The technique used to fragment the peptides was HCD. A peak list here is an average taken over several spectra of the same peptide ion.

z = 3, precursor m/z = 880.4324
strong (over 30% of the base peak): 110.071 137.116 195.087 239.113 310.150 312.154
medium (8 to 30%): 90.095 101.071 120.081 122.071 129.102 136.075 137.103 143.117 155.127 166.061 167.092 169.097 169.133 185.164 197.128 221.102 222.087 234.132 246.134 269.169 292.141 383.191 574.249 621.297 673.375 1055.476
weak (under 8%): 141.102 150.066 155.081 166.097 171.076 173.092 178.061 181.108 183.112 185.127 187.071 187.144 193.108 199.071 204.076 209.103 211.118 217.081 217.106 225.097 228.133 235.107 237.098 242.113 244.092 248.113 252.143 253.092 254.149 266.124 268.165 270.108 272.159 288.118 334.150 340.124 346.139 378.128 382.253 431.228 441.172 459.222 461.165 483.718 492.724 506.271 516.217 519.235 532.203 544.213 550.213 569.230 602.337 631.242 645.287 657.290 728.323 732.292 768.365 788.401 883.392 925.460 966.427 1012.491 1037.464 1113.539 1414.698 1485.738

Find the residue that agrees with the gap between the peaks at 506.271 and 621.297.
The observed gap, 115.026, agrees with the residue mass of aspartate (D), 115.027.

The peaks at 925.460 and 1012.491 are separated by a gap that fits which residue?
The gap amounts to 87.031; the matching residue is serine (S) at residue mass 87.032.

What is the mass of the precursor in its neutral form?
It comes to 2638.275 Da, via (m/z − 1.00728) × 3.

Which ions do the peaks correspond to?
{"239.113": "b2", "310.150": "b3", "110.071": "imm. H", "137.116": "y1-H2O", "312.154": "int(PVD)", "120.081": "imm. F", "169.133": "int(PV-CO)", "136.075": "imm. Y", "269.169": "y2", "574.249": "int(PVDFD)", "197.128": "int(PV)", "292.141": "b3-H2O", "155.127": "y1", "169.097": "int(AP)", "621.297": "b6", "221.102": "b2-H2O", "673.375": "y6", "1055.476": "b10", "383.191": "int(APVD)", "1113.539": "y10", "253.092": "int(HD)", "788.401": "y7", "209.103": "int(HA)", "141.102": "int(AP-CO)", "252.143": "y2-NH3", "883.392": "b8", "925.460": "y8", "966.427": "b9-H2O", "211.118": "a2", "459.222": "int(PVDF)", "483.718": "b9-H2O++", "199.071": "int(DT-H2O)", "1012.491": "y9", "441.172": "int(TSHD)", "270.108": "int(DTA-H2O)", "492.724": "b9++", "382.253": "y3", "602.337": "y5", "173.092": "int(TA)", "506.271": "b5", "340.124": "int(SHD)", "768.365": "b7", "228.133": "int(IN)", "1485.738": "y14", "155.081": "int(TA-H2O)", "1037.464": "b10-H2O", "378.128": "int(DFD)", "225.097": "int(SH)", "519.235": "b10-H2O++", "181.108": "int(HA-CO)", "288.118": "int(DTA)", "244.092": "int(DAG)", "272.159": "int(TAV)", "254.149": "int(TAV-H2O)", "1414.698": "y13", "187.071": "int(DA)", "217.081": "int(DT)", "268.165": "int(APV)"}

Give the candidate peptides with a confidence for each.
1) THAPVDFDTAVASTITSHDAGYINK[Label:13C(6)15N(2)] | very high

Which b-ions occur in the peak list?
b2, b3, b5, b6, b7, b8, b9 and b10.